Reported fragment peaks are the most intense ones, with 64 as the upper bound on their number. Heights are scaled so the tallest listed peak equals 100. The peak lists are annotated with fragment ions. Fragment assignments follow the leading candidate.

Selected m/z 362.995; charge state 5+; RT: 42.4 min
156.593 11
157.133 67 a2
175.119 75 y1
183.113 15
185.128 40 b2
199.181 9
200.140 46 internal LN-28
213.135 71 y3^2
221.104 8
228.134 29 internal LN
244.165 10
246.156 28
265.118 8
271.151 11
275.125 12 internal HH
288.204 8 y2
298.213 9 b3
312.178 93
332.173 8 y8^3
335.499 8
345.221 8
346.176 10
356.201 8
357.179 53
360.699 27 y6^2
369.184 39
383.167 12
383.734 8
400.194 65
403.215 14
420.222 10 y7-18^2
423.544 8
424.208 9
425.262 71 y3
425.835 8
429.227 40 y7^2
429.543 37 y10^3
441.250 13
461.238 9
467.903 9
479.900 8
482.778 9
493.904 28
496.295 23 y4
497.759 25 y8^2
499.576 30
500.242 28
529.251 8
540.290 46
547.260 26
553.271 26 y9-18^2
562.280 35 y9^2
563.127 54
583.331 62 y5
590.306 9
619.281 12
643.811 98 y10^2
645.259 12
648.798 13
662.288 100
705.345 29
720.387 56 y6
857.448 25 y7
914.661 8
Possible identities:
1. ALLNLYEHHHSAHLR, near certain, 99%
Molecular formula: C81H123N27O21 | Theoretical neutral mass: 1809.9387 Da | Measured neutral mass: 1809.939 Da | Order not shown by the fragments: A1-L2, N4-L5

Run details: The sample originates from Homo sapiens. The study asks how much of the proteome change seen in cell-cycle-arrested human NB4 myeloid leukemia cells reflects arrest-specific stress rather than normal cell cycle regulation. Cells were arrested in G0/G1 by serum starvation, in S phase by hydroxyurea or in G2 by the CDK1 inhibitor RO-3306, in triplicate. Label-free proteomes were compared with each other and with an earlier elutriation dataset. Conditions of this sample: strain: NB4; material: cells; medium: RPMI-1640; method: label-free nanoLC-MS/MS, Q Exactive, Top10 HCD. Fragmentation technique: HCD.